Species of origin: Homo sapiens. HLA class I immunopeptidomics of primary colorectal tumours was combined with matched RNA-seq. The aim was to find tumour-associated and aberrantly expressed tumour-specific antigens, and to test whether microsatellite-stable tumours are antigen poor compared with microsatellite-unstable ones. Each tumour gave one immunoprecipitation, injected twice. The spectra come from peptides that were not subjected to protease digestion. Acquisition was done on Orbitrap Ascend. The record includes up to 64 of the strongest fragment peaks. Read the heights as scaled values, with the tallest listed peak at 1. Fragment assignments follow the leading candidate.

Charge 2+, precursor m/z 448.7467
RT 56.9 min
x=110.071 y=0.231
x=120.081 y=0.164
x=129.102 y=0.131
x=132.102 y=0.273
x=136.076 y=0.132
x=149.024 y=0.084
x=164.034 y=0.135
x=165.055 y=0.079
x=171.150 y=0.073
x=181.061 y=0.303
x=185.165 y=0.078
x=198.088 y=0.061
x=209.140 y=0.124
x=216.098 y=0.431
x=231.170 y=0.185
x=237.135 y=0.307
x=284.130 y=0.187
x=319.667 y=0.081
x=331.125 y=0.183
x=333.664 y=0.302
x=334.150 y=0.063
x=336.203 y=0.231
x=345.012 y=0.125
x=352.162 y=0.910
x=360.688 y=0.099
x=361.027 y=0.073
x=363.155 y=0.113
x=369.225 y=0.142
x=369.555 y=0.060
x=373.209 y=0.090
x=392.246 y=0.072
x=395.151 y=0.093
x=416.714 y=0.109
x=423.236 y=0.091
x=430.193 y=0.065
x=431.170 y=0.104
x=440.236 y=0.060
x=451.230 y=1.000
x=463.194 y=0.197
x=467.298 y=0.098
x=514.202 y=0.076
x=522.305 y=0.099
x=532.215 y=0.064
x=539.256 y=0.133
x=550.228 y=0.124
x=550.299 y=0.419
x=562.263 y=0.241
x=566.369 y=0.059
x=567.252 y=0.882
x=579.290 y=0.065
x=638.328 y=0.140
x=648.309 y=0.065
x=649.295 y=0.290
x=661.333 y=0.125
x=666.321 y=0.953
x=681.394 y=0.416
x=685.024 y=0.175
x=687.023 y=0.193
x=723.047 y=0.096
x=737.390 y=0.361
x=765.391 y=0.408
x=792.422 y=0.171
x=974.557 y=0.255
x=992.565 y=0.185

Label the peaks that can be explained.
y(1) (132.102), y(2) (231.170), y(4) (467.298), y(5) (566.369), y(6) (681.394), b(2) (216.098), b(3) (331.125), b(4) (430.193), b(5) (567.252), b(5)^2+ (284.130), b(6) (666.321), b(6)^2+ (333.664), b(7) (765.391), y(7)-17 (792.422), b(2)-18 (198.088), b(5)-17 (550.228), b(6)-18 (648.309), b(6)-17 (649.295), a(5) (539.256), a(6) (638.328), a(7) (737.390), prec-17^2+ (440.236), int VH-28 (209.140), int VH (237.135), int VHV (336.203), int DVH (352.162), int DVHV (451.230), H immonium (110.071)

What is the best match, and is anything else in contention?
SQDVHVVL, probability 99%

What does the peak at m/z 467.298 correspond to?
That peak, m/z 467.298, is y(4): the last 4 residues (HVVL), charge 1+.

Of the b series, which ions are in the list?
b2, b3, b4, b5, b6 and b7.

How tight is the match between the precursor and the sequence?
Expected m/z 448.7454; deviation +2.8 ppm.

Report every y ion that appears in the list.
y1, y2, y4, y5 and y6.